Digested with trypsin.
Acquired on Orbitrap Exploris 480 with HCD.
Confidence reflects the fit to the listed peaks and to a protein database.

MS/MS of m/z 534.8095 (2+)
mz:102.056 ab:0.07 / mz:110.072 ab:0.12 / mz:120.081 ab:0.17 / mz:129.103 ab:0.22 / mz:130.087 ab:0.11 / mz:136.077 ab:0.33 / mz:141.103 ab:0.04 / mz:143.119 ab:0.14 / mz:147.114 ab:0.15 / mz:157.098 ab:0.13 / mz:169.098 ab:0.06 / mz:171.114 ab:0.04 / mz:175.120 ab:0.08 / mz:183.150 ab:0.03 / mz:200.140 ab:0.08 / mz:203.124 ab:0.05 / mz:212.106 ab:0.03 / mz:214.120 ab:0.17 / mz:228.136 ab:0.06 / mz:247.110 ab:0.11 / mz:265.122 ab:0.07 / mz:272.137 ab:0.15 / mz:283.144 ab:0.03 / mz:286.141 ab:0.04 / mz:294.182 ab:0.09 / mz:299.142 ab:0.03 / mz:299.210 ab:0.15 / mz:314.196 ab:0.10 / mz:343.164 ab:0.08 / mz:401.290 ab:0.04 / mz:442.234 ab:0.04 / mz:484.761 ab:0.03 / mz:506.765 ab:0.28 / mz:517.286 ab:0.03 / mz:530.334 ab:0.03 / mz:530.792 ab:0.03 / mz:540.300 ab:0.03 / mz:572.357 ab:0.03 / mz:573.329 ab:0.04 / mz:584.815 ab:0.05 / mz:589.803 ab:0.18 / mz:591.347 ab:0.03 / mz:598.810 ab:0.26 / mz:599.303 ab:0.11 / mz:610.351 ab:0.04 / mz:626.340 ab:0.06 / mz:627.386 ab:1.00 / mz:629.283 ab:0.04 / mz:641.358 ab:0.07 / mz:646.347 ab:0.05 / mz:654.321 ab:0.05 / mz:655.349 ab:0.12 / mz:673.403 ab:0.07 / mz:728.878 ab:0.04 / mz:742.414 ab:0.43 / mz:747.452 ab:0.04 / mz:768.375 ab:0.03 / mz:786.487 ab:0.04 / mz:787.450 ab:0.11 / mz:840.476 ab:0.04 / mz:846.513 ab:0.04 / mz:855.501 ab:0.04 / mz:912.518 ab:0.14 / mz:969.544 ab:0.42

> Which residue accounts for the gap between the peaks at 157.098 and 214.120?
A difference of 57.022 is observed; it matches glycine (G), residue mass 57.021.

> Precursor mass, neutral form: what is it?
In daltons, 1067.604, from (m/z − 1.00728) × 2.

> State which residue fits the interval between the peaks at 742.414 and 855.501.
gap=113.087; residue=leucine or isoleucine (L/I); residue mass=113.084

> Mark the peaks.
175.120 y1+ +R, 401.290 y3+ +II, 530.334 y4+ +E, 627.386 y5+ +P, 314.196 y5++, 742.414 y6+ +D, 855.501 y7+ +I, 912.518 y8+ +G, 969.544 y9+ +G, 157.098 b2+ +VG, 214.120 b3+ +G, 442.234 b5+ +ID, 129.103 a2+, 143.119 int. GI-CO, 171.114 int. GI, 228.136 int. GGI, 286.141 int. GID, 343.164 int. GGID, 102.056 imm(E)

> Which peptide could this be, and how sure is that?
- VGGIDPEIIR | 99%

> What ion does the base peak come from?
At m/z 627.386 the ion is y5+, which denotes the last 5 residues (PEIIR), charge 1+.